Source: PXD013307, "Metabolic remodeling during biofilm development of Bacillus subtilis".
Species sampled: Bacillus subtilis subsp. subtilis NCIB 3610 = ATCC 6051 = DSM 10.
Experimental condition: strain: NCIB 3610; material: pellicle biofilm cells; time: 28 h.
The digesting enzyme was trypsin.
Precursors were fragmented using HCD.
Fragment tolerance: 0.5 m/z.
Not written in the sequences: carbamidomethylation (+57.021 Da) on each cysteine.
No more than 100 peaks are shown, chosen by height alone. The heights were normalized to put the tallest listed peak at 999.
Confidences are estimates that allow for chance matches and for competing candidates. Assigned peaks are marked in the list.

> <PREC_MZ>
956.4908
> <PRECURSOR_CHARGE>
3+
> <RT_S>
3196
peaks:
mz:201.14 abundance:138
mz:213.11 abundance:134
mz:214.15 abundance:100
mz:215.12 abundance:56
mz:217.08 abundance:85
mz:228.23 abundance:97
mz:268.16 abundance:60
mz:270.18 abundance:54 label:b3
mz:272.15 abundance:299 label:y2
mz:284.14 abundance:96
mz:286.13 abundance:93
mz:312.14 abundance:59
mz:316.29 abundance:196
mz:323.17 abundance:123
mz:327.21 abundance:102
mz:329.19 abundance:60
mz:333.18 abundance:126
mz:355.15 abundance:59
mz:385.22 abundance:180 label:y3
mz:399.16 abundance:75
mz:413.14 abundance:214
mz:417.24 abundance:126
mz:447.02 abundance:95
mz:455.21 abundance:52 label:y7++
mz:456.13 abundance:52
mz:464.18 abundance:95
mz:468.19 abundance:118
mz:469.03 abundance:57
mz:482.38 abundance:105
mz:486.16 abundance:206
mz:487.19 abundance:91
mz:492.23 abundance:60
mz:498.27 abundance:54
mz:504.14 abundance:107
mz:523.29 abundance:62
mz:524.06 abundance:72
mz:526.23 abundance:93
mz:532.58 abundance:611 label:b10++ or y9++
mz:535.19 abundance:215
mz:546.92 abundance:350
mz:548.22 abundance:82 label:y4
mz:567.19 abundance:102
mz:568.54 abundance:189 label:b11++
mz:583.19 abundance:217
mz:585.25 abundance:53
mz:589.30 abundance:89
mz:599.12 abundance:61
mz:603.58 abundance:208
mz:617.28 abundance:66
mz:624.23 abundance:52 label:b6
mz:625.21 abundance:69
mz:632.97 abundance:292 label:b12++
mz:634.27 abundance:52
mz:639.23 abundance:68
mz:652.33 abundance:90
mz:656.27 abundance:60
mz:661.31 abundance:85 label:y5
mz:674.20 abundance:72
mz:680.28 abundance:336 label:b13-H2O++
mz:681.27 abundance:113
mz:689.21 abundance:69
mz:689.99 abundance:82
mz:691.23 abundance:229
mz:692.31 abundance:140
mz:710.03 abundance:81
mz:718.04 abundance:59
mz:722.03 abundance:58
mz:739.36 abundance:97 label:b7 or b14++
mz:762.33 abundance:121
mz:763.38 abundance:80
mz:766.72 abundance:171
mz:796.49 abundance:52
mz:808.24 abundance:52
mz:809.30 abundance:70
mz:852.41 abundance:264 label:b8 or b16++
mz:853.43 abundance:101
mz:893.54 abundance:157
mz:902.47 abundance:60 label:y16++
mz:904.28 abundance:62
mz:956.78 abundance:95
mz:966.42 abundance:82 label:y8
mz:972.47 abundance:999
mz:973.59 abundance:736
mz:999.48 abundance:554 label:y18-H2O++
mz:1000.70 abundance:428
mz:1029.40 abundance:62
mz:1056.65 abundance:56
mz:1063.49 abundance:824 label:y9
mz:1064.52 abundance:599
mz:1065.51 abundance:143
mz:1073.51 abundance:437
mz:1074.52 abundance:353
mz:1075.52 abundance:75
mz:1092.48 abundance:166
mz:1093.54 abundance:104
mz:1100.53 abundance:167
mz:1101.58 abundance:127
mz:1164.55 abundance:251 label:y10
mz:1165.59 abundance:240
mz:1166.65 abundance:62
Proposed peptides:
  GDPPKEDLPDAEIVNLTPGTM(+15.99)LYLPR (very high)
Modifications: oxidation on M21; Chemical formula: C127H203N31O42S; Monoisotopic mass: 2866.4423 Da; Precursor error: +2.9 ppm; Backbone bonds with an ion: 13 of 25; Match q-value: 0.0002; Species: Bacillus subtilis; Precursor neutral mass: 2866.451 Da